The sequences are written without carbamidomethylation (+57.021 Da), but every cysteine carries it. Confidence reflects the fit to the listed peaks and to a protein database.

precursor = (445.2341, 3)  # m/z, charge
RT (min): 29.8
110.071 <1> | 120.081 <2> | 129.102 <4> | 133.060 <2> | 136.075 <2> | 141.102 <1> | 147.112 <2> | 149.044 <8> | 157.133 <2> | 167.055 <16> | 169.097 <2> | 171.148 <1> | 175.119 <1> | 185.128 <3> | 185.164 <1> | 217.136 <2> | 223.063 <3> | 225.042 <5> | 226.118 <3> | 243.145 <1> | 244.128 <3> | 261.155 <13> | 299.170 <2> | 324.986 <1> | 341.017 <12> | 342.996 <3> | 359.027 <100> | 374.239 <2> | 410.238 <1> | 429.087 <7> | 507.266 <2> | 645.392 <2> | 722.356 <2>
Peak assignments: [(226.12, "b3-H2O"), (244.13, "b3"), (120.08, "F immonium"), (722.36, "y6"), (507.27, "y4"), (175.12, "y1")]
Top candidate: GSVTPAVSQFNAR
Posterior probability: 0.90
Lower-ranked matches: none close
Formula: C57H92N18O19; Precursor error: +1.4 ppm; From protein: Immunogenic protein MPT63 (mpt63, P9WIP1); Taxon: Mycobacterium tuberculosis; Residues the ladder does not order: G1-V3, T4-V7, S8-Q9, F10-A12

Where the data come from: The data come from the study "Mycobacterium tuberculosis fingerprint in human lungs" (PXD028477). The study's record names Homo sapiens and Mycobacterium tuberculosis H37Rv. Digestion was done with trypsin. The instrument in this experiment was Q Exactive HF-X.